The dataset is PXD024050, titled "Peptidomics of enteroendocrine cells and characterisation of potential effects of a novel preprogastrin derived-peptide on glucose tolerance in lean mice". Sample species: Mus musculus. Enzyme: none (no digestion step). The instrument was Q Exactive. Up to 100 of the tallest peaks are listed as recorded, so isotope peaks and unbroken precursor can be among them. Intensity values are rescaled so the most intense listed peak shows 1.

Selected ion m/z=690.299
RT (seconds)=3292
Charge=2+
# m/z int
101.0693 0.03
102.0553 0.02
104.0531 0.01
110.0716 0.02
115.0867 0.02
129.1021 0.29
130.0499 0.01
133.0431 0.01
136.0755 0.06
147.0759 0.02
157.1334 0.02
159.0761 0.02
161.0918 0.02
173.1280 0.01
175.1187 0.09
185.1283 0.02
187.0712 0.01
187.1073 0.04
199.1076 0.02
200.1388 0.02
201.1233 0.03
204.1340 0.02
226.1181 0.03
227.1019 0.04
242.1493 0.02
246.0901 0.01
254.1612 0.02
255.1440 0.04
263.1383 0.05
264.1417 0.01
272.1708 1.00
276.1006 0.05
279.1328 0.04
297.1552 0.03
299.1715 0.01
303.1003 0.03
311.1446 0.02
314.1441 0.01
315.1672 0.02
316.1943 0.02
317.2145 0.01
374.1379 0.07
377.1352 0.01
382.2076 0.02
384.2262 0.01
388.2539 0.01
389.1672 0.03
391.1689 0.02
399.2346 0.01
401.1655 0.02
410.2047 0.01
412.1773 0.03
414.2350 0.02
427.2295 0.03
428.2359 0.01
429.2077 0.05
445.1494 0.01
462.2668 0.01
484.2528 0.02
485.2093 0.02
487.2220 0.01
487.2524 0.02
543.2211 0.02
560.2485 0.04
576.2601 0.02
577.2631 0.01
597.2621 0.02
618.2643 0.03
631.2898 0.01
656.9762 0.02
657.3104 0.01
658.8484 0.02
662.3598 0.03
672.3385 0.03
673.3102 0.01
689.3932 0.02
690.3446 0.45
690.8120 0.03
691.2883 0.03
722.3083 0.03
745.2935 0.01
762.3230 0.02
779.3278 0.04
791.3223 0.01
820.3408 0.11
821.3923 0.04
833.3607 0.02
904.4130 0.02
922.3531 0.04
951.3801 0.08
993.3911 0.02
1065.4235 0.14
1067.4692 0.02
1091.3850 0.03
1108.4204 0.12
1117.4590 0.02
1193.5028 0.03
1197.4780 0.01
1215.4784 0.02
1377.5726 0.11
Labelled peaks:
m/z 175.1187: y1
m/z 272.1708: y2
m/z 618.2643: y5
m/z 820.3408: y7
m/z 951.3801: y8
m/z 1065.4235: y9
m/z 597.2621: y10^2
m/z 187.0712: b2
m/z 315.1672: b3
m/z 429.2077: b4
m/z 560.2485: b5
m/z 762.3230: b7
m/z 833.3607: b8
m/z 993.3911: b9
m/z 1108.4204: b10
m/z 254.1612: y2-H2O
m/z 255.1440: y2-NH3
m/z 297.1552: b3-H2O
m/z 412.1773: b4-NH3
m/z 543.2211: b5-NH3
m/z 745.2935: b7-NH3
m/z 1091.3850: b10-NH3
m/z 159.0761: a2
m/z 200.1388: int(AK)
m/z 246.0901: int(NM)
m/z 104.0531: immonium M
m/z 133.0431: immonium C(cam)
Possible identities: {"DAKNMMAAC[+57.0215]DPR": "99%"}
Modified residues: carbamidomethylation on C9 | Formula: C53H90N18O19S3 | Calculated mass: 1378.5792 Da | Intensity explained: 45% | Bonds covered: 9 of 11